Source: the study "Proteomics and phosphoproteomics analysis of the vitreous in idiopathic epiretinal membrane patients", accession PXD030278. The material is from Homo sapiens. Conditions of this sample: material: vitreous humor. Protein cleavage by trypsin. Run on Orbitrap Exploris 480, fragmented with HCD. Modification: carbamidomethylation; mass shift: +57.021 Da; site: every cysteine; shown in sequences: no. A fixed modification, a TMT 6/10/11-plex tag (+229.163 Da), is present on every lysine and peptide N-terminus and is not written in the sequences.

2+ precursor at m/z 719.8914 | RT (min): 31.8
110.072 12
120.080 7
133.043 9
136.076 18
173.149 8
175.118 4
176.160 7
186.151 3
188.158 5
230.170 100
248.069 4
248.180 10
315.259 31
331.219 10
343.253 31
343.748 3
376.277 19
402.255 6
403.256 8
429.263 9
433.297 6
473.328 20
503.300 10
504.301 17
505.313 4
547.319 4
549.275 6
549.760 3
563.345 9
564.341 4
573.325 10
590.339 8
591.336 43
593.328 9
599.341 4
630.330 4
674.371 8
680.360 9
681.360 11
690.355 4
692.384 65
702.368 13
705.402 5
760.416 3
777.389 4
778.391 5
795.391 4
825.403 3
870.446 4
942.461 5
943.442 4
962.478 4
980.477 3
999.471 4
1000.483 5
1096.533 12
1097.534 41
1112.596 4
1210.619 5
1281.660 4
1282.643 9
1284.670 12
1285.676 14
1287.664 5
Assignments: 376.28: y1; 433.30: y2; 593.33: y3; 680.36: y4; 795.39: y5; 942.46: y6; 999.47: y7; 1096.53: y8; 343.25: b1; 777.39: y5-H2O; 315.26: a1; 120.08: imm F; 133.04: imm C(cam); 230.17: whole tag
First choice: LPGFDSCGK
Probability correct: 99%
Other possibilities: none close
PTMs: only the fixed ones
Molecular formula: C58[13C]8H105N13[15N]2O18S
Calculated mass: 1437.7692 Da
Share of listed intensity explained: 34%
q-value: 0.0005
Taxon: Homo sapiens
Measured neutral mass: 1437.768 Da